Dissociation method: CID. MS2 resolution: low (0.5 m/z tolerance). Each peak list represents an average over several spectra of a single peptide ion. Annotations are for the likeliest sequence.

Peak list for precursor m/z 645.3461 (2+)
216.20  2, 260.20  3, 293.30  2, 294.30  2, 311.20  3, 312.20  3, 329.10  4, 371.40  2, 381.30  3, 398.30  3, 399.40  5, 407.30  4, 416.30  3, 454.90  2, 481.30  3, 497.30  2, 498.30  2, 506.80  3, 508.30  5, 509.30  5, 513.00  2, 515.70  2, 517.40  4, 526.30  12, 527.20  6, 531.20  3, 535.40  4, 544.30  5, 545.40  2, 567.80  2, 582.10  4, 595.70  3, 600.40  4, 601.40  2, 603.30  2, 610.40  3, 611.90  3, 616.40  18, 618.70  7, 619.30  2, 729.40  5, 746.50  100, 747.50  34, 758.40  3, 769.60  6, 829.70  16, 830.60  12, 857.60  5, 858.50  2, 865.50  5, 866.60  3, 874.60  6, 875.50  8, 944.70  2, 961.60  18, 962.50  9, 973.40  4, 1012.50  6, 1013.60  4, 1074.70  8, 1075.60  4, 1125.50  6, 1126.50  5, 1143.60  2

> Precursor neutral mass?
1288.678 Da, which is the difference m/z − 1.00728 multiplied by 2.

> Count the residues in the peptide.
The peptide has 11 residues.

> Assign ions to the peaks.
y2 260.20
y3 407.30
y4 535.40
y6 746.50
y7 874.60
y8 961.60
y8++ 481.30
y9 1074.70
b2 216.20
b4 416.30
b5 544.30
y4-H2O 517.40
y6-NH3 729.40
y7-NH3 857.60
b3-H2O 311.20
b3-NH3 312.20
b4-H2O 398.30
b4-NH3 399.40
b5-H2O 526.30
b8-H2O 865.50
b9-H2O 1012.50
b5 isotope 545.40
y6 isotope 747.50
y7-NH3 isotope 858.50
y8 isotope 962.50
y9 isotope 1075.60

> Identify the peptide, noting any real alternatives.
{"QSISQPNQFIK": "firm, 99%"}

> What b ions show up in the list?
b2, b4 and b5.

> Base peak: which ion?
It is y6 at m/z 746.50: the last 6 residues (PNQFIK), charge 1+.

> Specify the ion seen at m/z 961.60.
m/z 961.60 is due to y8, that is, the last 8 residues (SQPNQFIK), charge 1+.